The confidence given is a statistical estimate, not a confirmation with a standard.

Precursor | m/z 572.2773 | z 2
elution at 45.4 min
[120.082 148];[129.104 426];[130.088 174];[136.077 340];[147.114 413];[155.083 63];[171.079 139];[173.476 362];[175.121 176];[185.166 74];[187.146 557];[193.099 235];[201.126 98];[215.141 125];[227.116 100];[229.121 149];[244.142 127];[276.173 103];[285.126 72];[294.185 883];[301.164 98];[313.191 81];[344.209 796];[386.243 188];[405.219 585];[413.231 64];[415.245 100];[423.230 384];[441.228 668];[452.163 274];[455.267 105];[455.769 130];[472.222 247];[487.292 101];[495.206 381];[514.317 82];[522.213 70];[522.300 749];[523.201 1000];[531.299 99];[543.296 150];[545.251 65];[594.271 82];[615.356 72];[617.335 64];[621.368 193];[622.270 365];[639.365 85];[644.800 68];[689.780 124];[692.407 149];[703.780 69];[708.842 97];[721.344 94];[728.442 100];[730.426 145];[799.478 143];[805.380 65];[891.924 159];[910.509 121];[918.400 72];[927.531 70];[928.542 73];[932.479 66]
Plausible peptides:
#1 SRGC(+47.98)AVVEFK	90%
Modified residues: trioxidation on C4
Formula: C47H78N14O17S
Calculated monoisotopic mass: 1142.5390 Da
Explained intensity: 51%
Backbone bonds with an ion: 8 of 9
Species: Sus scrofa
Order taken from the database: S1-R2
Peaks accounted for:
m/z 120.082: imm(F)
m/z 129.104: y1-H2O
m/z 130.088: y1-NH3
m/z 147.114: y1
m/z 201.126: internal VE-CO
m/z 227.116: b2-NH3
m/z 229.121: internal VE
m/z 244.142: b2
m/z 276.173: y2-H2O
m/z 294.185: y2
m/z 301.164: b3
m/z 405.219: y3-H2O
m/z 423.230: y3
m/z 452.163: b4
m/z 495.206: a5
m/z 522.300: y4
m/z 523.201: b5
m/z 594.271: a6
m/z 621.368: y5
m/z 622.270: b6
m/z 692.407: y6
m/z 721.344: b7

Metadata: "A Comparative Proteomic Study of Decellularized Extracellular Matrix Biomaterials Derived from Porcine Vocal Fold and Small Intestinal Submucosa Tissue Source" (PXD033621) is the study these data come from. Sample source (organism): Sus scrofa. Experimental condition: material: small intestinal submucosa; treatment: decellularized (commercial). Peptides were produced with trypsin as the protease. Spectra were acquired on Orbitrap Fusion.